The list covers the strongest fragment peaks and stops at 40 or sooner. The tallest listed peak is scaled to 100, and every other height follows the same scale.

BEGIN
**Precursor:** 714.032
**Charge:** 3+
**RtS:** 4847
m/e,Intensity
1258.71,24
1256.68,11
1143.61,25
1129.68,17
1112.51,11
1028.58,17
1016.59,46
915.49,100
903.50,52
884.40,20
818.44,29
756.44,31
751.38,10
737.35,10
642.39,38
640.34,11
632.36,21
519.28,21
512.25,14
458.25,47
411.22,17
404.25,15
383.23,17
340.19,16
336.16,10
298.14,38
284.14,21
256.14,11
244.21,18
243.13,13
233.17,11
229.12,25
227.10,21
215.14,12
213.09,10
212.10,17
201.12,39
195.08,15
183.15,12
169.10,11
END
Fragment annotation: {"y3": 404.25, "y4": 519.28, "y5": 632.36, "y6": 818.44, "y7": 915.49, "y7^2": 458.25, "y8": 1028.58, "y9": 1143.61, "y10": 1256.68, "b2": 212.10, "b8": 884.40, "b10": 1112.51, "b2-17": 195.08, "b7-18": 737.35, "internal DLPW": 512.25, "internal PWIDK": 640.34}
Candidates, best first:
* NPDIDSIEIDLPWIDKEK | 99%
PTMs: none; Elemental formula: C96H150N22O33; Explained intensity: 43%; Cleavages seen: 9 of 17; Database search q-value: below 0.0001; From protein: GTPase-activator protein for Ras family GTPase (EHI_017630, C4M3G8); Position in protein: 270-287

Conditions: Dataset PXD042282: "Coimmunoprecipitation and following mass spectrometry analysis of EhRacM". organism=Entamoeba histolytica HM-1:IMSS. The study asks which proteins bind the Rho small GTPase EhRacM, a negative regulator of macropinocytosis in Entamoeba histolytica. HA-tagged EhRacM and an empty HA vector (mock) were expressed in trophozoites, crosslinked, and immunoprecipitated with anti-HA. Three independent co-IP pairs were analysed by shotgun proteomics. Experimental condition: strain: HM-1:IMSS; material: trophozoites; genotype: HA-EhRacM overexpression; treatment: DSP crosslinking; medium: BIS medium; extract: anti-HA co-immunoprecipitation eluate. Enzyme: trypsin. MS used: Orbitrap Fusion Lumos.